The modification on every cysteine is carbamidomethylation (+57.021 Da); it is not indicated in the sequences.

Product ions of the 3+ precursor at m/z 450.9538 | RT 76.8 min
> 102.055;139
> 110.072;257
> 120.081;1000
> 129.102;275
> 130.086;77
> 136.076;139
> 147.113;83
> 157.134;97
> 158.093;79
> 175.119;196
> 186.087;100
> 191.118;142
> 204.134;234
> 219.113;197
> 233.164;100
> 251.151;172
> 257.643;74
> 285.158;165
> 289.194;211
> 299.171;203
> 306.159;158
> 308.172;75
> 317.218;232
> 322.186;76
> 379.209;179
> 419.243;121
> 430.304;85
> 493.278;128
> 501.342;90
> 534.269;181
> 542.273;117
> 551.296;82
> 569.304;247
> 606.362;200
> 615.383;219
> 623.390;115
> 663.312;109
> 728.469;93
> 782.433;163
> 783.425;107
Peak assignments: 147.113 y1 +K, 204.134 y2 +G, 317.218 y3 +I, 430.304 y4 +L, 501.342 y5 +A, 615.383 y6 +N, 728.469 y7 +I, 186.087 b2 +QG, 623.390 b6, 129.102 y1-H2O, 130.086 y1-NH3, 493.278 b5-NH3, 606.362 b6-NH3, 158.093 a2, 299.171 internal INA
Putative peptide: QGKPVLINALIGK
Estimated probability: 99%
Modifications: none
Calculated mass: 1349.8395 Da
Precursor mass error: +0.1 ppm
Intensity explained: 33%
Cleavages seen: 8 of 12
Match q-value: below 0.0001
Organism: Nematostella vectensis
Residues the ladder does not order: Q1-G2, K3-L6

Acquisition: Organism(s): Nematostella vectensis. Digestion of the proteins employed trypsin. MS/MS on Q Exactive, fragmentation by HCD.